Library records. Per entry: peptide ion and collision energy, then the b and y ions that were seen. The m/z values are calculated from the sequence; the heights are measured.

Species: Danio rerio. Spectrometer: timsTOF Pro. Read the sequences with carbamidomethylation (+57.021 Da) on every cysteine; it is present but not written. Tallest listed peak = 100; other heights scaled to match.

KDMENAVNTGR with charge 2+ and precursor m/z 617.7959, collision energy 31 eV
333.1881 25 y3
375.1697 35 b3
447.2310 34 y4
504.2122 23 b4
546.2994 27 y5
617.3365 15 y6
618.2552 8 b5
689.2923 20 b6
731.3795 100 y7
788.3607 10 b7
860.4221 62 y8
991.4626 59 y9
1003.4513 19 b9
1106.4895 46 y10

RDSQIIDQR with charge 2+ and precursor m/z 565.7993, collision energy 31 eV
272.1353 21 b2
303.1775 100 y2
418.2045 10 y3
487.2259 25 b4
531.2885 15 y4
600.3100 19 b5
644.3726 16 y5
713.3940 16 b6
772.4312 12 y6
828.4210 22 b7
859.4632 5 y7
956.4796 8 b8
974.4902 18 y8

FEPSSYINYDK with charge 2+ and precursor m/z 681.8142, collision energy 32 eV
262.1397 38 y2
277.1183 70 b2
425.2031 17 y3
461.2031 26 b4
539.2460 100 y4
548.2351 32 b5
652.3301 50 y5
711.2985 28 b6
815.3934 41 y6
902.4254 49 y7
989.4575 92 y8
1086.5103 38 y9
1215.5529 14 y10

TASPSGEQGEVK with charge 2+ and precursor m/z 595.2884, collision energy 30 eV
246.1812 68 y2
260.1241 14 b3
357.1768 23 b4
375.2238 88 y3
432.2453 13 y4
444.2089 66 b5
501.2303 43 b6
560.3038 14 y5
689.3464 12 y6
746.3679 100 y7
833.4000 55 y8
930.4527 53 y9
1017.4847 49 y10
1088.5219 12 y11

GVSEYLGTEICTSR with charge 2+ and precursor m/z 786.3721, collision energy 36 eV
244.1292 45 b3
262.1510 86 y2
363.1987 18 y3
373.1718 86 b4
523.2293 75 y4
536.2351 100 b5
636.3134 96 y5
649.3192 39 b6
706.3406 41 b7
765.3560 98 y6
807.3883 24 b8
866.4036 78 y7
923.4251 65 y8
936.4309 82 b9
1036.5092 69 y9
1049.5150 65 b10
1199.5725 88 y10
1328.6151 24 y11

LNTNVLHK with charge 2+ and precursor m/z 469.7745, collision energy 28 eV
228.1343 31 b2
284.1717 84 y2
329.1819 28 b3
397.2558 72 y3
443.2249 6 b4
496.3242 38 y4
542.2933 27 b5
610.3671 76 y5
711.4148 100 y6
792.4363 8 b7
825.4577 63 y7